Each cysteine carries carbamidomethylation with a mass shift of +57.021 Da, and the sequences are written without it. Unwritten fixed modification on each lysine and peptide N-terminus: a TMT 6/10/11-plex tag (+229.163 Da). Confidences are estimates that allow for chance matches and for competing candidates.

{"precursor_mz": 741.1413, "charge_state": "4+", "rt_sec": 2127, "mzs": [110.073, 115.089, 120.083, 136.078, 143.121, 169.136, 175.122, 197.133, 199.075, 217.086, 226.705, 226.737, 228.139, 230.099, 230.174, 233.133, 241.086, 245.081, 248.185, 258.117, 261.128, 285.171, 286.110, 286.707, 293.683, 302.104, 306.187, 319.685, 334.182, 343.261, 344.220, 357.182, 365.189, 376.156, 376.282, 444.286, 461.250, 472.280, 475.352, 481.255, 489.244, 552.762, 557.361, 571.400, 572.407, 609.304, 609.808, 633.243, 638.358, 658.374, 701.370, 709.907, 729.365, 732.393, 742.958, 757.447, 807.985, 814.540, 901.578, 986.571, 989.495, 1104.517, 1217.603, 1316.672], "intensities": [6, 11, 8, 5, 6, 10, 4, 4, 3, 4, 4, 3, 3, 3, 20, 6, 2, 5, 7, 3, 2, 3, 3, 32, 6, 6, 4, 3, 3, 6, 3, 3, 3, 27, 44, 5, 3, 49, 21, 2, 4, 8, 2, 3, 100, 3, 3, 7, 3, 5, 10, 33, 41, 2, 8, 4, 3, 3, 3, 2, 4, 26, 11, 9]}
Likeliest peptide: GGQPCPYDIVQESSEVDEGIPVK (prob. 99%)
Formula: C123[13C]8H207N29[15N]2O44S | Intensity explained: 73% | Backbone bonds with an ion: 10 of 22 | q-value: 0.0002 | Precursor neutral mass: 2960.536 Da | Residues whose order the peaks leave open: G1-G2, P4-C5, P6-Y7, Q11-I20
Matched peaks: y3 572.407, b3 472.280, y1 376.282, b5 729.365, y3++ 286.707, internal PYD 376.156, b8 1104.517, y2 475.352, intact tag 230.174, b9 1217.603, a5 701.370, internal PV-CO 169.136, b10 1316.672, internal PCPYD 633.243, internal PY-CO 233.133, internal DEG 302.104, a3 444.286, immonium Y 136.078, internal DE 245.081, internal ES 217.086, internal PV 197.133, b7 989.495, internal PYDI 489.244, internal ES-H2O 199.075, internal VQ 228.139, internal QE 258.117, internal VQE 357.182, b2 344.220, internal PY 261.128

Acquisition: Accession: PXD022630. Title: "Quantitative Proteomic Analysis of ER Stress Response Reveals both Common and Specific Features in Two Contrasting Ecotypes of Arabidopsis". Taxon: Arabidopsis thaliana. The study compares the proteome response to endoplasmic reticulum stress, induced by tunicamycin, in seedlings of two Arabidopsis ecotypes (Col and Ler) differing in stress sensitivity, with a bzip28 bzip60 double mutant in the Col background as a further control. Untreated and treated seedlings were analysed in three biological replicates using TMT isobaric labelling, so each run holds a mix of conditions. Recorded for this sample: material: whole seedlings. Digestion was done with trypsin. Instrument and fragmentation method: Q Exactive, HCD.